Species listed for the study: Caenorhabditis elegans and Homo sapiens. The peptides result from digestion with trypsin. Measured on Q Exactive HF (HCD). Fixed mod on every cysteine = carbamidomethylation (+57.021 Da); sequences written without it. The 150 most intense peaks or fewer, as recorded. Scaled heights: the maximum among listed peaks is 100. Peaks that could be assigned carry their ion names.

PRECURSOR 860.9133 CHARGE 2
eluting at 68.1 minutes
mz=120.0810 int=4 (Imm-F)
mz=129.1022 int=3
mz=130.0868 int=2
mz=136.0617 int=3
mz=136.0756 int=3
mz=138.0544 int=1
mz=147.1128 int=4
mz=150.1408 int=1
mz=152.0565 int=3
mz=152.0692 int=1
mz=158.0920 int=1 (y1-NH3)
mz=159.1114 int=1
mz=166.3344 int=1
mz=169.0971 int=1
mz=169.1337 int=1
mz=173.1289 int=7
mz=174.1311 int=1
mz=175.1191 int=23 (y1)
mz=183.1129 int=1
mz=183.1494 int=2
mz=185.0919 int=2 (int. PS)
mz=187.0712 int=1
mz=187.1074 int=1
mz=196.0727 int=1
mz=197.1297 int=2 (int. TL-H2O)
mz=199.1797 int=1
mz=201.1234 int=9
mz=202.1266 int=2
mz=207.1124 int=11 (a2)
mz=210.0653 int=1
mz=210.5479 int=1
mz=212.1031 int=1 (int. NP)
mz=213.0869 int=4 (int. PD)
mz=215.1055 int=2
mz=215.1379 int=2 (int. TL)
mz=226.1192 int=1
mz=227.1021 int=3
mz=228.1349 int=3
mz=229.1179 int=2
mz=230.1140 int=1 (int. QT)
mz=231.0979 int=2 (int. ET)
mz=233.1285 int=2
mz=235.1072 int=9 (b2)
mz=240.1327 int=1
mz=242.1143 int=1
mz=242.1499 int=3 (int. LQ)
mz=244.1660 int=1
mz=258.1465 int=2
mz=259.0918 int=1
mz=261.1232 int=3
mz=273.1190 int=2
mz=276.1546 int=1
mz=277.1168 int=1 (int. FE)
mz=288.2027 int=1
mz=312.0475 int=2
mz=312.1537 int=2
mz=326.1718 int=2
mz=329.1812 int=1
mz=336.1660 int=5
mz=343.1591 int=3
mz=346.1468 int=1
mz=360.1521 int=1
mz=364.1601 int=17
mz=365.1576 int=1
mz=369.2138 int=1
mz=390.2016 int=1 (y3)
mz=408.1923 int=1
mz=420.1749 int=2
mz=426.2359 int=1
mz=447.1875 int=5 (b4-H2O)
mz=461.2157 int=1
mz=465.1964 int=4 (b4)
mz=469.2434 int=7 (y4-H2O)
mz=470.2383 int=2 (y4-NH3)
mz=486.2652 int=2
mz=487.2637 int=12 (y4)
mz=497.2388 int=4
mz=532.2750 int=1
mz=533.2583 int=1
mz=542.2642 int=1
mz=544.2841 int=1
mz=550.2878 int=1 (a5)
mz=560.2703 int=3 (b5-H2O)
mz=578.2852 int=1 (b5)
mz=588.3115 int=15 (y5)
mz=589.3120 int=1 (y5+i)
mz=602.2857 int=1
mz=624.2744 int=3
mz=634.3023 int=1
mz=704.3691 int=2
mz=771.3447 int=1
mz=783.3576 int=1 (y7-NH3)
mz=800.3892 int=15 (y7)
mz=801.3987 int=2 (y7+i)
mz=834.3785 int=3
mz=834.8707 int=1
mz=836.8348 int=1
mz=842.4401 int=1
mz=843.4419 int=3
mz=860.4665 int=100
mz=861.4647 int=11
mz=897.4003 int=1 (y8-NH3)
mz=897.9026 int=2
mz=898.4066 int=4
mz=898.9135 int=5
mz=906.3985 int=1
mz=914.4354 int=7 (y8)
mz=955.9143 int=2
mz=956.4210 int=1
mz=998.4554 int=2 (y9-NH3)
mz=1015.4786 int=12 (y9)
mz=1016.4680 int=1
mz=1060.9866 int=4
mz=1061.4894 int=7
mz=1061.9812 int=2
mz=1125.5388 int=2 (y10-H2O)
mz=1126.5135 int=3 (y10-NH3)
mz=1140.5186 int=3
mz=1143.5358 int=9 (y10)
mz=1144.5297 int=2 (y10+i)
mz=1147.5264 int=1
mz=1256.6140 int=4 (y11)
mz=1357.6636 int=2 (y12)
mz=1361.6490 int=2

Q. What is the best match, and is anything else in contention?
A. SFETLQTNPDTPSQR (confident, 99%)

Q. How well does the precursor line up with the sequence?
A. Error in ppm: +3.3 (calculated m/z 860.9105).

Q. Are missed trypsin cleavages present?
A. Zero missed sites.

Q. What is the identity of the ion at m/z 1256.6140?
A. Ion y11 is the peak at m/z 1256.6140: the last 11 residues (LQTNPDTPSQR), charge 1+.

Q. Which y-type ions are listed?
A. y1, y3, y4, y5, y7, y8, y9, y10, y11 and y12.